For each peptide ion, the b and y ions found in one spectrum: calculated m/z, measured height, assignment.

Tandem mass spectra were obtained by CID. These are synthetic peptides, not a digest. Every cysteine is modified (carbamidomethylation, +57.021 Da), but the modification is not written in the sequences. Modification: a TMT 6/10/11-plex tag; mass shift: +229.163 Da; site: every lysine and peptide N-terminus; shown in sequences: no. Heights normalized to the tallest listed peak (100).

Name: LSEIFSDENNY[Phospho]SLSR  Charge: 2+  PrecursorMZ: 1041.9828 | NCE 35
[343.254 12](b1) [375.235 3](y3) [430.286 11](b2) [462.267 3](y4) [531.716 11](y8++) [559.329 36](b3)
[589.230 2](y9++) [632.746 3](y10++) [672.413 38](b4) [705.297 8](y5) [706.280 4](y11++) [762.822 8](y12++)
[819.340 39](y6) [827.343 5](y13++) [870.859 3](y14++) [906.513 15](b6) [933.383 16](y7) [1021.540 100](b7)
[1062.425 19](y8) [1150.583 18](b8) [1177.452 14](y9) [1264.626 30](b9) [1378.669 6](b10) [1411.553 26](y11)
[1524.637 16](y12) [1621.698 3](b11) [1653.679 3](y13) [1708.730 5](b12) [1740.711 12](y14) [1821.815 3](b13)
[1908.847 6](b14)

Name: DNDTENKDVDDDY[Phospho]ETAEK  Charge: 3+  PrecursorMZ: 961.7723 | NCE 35
[345.197 10](b1) [376.276 15](y1) [459.240 4](b2) [505.318 10](y2) [574.267 46](b3) [576.355 11](y3)
[638.333 10](b7++) [675.315 4](b4) [677.403 17](y4) [695.846 65](b8++) [697.782 2](y9++) [745.380 24](b9++)
[802.894 86](b10++) [804.357 18](b5) [804.829 4](y11++) [806.446 8](y5) [860.407 100](b11++) [917.921 67](b12++)
[918.400 46](b6) [983.458 8](y12++) [1039.436 8](b13++) [1040.480 17](y13++) [1049.475 37](y6) [1103.957 18](b14++)
[1105.001 5](y14++) [1154.481 4](b15++) [1155.525 67](y15++) [1164.502 44](y7) [1189.999 3](b16++) [1213.038 3](y16++)
[1254.521 19](b17++) [1270.060 23](y17++) [1275.658 2](b7) [1279.529 50](y8) [1390.685 3](b8) [1394.556 10](y9)
[1493.625 22](y10) [1604.780 2](b10) [1608.652 3](y11) [1719.807 1](b11)

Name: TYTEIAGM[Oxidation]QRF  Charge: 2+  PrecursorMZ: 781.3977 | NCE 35
[698.858 100](b10++) [724.371 100](b4) [725.340 50](y6) [837.456 100](b5) [838.424 50](y7) [908.493 100](b6)

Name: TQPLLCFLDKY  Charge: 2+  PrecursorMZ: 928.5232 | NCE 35
[331.218 10](b1) [459.276 37](b2) [539.339 100](y2) [556.329 5](b3) [594.320 3](y7++) [650.862 5](y8++)
[654.366 15](y3) [669.413 17](b4) [699.389 8](y9++) [763.418 7](y10++) [767.450 12](y4) [782.497 28](b5)
[837.986 58](b10++) [914.518 22](y5) [942.528 6](b6) [1074.549 18](y6) [1089.596 6](b7) [1187.633 11](y7)
[1202.681 7](b8) [1300.717 8](y8) [1317.707 90](b9) [1397.770 66](y9) [1525.829 10](y10)

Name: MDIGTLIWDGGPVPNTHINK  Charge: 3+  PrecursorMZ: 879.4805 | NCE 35
[361.211 2](b1) [370.734 5](y4++) [376.276 9](y1) [421.258 8](y5++) [476.238 17](b2) [478.280 2](y6++)
[490.319 37](y2) [526.806 59](y7++) [589.322 7](b3) [603.403 30](y3) [624.867 8](y9++) [646.343 4](b4)
[653.377 10](y10++) [681.888 44](y11++) [739.402 9](y12++) [740.462 21](y4) [747.391 11](b5) [832.441 19](y13++)
[841.509 11](y5) [860.475 26](b6) [888.983 2](y14++) [945.525 3](y15++) [955.552 8](y6) [973.559 52](b7)
[996.049 2](y16++) [1017.519 14](b17++) [1024.560 6](y17++) [1052.605 100](y7) [1074.062 12](b18++) [1081.102 15](y18++)
[1131.083 4](b19++) [1138.615 3](y19++) [1151.673 3](y8) [1159.638 11](b8) [1248.726 8](y9) [1274.665 46](b9)
[1305.748 2](y10) [1331.687 7](b10) [1362.769 6](y11) [1388.708 22](b11) [1477.796 4](y12) [1584.829 26](b13)
[1663.875 2](y13)

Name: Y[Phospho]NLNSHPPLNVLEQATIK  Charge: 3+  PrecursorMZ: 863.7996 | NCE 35
[331.226 1](y4++) [376.276 26](y1) [473.200 7](b1) [489.360 10](y2) [516.319 1](y7++) [519.734 2](b6++)
[568.260 1](b7++) [587.243 3](b2) [590.407 11](y3) [616.787 2](b8++) [622.874 3](y9++) [661.445 11](y4)
[673.329 7](b9++) [679.416 1](y10++) [700.327 4](b3) [727.943 5](y11++) [730.350 14](b10++) [776.469 100](y12++)
[779.884 20](b11++) [789.503 15](y5) [814.370 18](b4) [836.427 46](b12++) [844.998 44](y13++) [888.514 4](y14++)
[900.948 11](b13++) [901.402 14](b5) [918.546 10](y6) [945.536 2](y15++) [964.977 10](b14++) [1000.496 15](b15++)
[1002.078 7](y16++) [1031.630 14](y7) [1038.461 25](b6) [1051.020 10](b16++) [1059.099 3](y17++) [1107.562 8](b17++)
[1130.698 5](y8) [1135.514 2](b7) [1244.741 5](y9) [1357.825 1](y10) [1454.878 3](y11) [1551.931 3](y12)

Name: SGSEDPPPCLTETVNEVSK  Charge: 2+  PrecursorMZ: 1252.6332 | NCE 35
[461.256 2](b3) [463.308 2](y2) [562.376 4](y3) [590.298 5](b4) [705.325 100](b5) [802.378 2](b6)
[803.421 1](y12++) [805.462 3](y5) [851.948 3](y13++) [900.474 9](y14++) [904.530 2](y6) [1005.578 4](y7)
[1134.620 2](y8) [1235.668 2](y9) [1348.752 1](y10) [1605.836 6](y12) [1702.888 4](y13) [1799.941 88](y14)
[1914.968 1](y15)